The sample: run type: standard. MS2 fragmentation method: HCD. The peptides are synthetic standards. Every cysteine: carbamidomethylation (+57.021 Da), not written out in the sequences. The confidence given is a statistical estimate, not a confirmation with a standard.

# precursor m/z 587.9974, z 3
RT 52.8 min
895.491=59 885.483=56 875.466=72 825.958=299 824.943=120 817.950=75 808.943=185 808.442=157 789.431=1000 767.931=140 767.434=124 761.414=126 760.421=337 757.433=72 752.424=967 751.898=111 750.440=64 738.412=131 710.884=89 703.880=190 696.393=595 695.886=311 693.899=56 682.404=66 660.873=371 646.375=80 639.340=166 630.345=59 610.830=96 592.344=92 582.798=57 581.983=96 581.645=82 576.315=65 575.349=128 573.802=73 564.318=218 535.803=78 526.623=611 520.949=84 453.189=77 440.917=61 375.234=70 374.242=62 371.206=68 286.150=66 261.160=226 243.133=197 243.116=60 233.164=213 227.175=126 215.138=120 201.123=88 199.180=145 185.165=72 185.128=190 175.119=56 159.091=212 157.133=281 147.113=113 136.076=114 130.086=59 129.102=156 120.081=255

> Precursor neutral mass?
Neutral mass: 1760.970 Da; formula: (m/z − 1.00728) × 3.

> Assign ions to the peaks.
147.113 = y1 | 375.234 = y6++ | 535.803 = y9++ | 592.344 = y10++ | 660.873 = y11++ | 696.393 = y12++ | 789.431 = y13++ | 526.623 = y13+++ | 564.318 = y14+++ | 185.128 = b2 | 371.206 = b3 | 751.898 = b13++ | 808.442 = b14++ | 129.102 = y1-H2O | 130.086 = y1-NH3 | 157.133 = a2 | 120.081 = imm. F | 136.076 = imm. Y | 159.091 = imm. W | 808.943 = b14++ iso1

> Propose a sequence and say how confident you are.
ALWAHLFSSLRGYLK (confidence 99%)
Probably mixed in: DQGKFVSLFYTVVTR, charge 3, m/z 587.32; its peaks: 175.119 = y1 | 575.349 = y5 | 738.412 = y6 | 875.466 = b8 | 885.483 = y7